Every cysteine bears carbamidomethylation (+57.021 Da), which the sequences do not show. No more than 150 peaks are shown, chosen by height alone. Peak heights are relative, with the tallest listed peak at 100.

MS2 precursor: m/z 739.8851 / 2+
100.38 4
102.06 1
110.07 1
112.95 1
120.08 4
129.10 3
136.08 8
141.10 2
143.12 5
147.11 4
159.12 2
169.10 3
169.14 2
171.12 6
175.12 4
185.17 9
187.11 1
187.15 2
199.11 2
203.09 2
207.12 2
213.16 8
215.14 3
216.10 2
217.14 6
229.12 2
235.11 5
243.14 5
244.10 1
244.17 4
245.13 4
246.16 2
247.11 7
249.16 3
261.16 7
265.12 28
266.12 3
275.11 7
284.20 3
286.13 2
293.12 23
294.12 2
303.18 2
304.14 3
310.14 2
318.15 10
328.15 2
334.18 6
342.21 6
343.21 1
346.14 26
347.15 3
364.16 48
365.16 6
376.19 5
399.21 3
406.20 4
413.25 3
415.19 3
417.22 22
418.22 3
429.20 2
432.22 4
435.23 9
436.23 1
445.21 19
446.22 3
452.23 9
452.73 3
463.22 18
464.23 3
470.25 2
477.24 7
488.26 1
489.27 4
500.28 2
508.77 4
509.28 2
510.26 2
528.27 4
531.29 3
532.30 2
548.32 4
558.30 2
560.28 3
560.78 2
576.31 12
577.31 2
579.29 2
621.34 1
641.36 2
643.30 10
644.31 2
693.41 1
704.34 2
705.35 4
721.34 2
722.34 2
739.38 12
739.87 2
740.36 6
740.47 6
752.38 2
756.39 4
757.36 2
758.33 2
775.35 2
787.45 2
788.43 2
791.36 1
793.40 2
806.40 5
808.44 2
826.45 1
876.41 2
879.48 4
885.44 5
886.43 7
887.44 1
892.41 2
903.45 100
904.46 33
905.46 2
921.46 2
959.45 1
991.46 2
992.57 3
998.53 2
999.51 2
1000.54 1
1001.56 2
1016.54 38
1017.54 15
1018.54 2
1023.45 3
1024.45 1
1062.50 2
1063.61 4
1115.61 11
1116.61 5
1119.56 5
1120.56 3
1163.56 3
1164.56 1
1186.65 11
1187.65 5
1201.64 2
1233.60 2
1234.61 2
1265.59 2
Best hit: EYAVLPTESLDNK
Confidence: confident
Modifications: none | Chemical formula: C65H103N15O24 | Error: +17.3 ppm | Explained intensity: 69% | Observed mass: 1477.756 Da | Order not shown by the fragments: E1-Y2
Matched peaks: a1 = 102.06, y1-18 = 129.10, imm. Y = 136.08, internal AV-28 = 143.12, y1 = 147.11, internal AV = 171.12, internal VL-28 = 185.17, internal PT = 199.11, internal YA-28 = 207.12, internal VL = 213.16, internal LD = 229.12, internal YA = 235.11, y2 = 261.16, a2 = 265.12, a2 13C = 266.12, b2-18 = 275.11, internal AVL = 284.20, b2 = 293.12, b2 13C = 294.12, internal PTE-18 = 310.14, internal PTE = 328.15, internal YAV = 334.18, b3-18 = 346.14, b3-18 13C = 347.15, b3 = 364.16, b3 13C = 365.16, y3 = 376.19, internal PTES = 415.19, a4 = 435.23, a4 13C = 436.23, b4-18 = 445.21, b4-18 13C = 446.22, y8(2+) = 452.23, y8(2+) 13C = 452.73, b4 = 463.22, b4 13C = 464.23, y4 = 489.27, y9(2+) = 508.77, y9(2+) 13C = 509.28, internal PTESL = 528.27, a5 = 548.32, b5 = 576.31, b5 13C = 577.31, internal PTESLD = 643.30, internal PTESLD 13C = 644.31, y6 = 705.35, y7 = 806.40, b8-18 = 885.44, y8-17 = 886.43, y8-17 13C = 887.44, b8 = 903.45, b8 13C = 904.46, b8 13C2 = 905.46, y9-18 = 998.53, y9-17 = 999.51, y9 = 1016.54, y9 13C = 1017.54, y9 13C2 = 1018.54, y10 = 1115.61, y10 13C = 1116.61, y11 = 1186.65, y11 13C = 1187.65

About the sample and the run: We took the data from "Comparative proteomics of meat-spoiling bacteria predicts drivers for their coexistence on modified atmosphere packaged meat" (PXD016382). Protease for the digest: trypsin. Fragmentation by HCD; spectra measured on Q Exactive HF-X.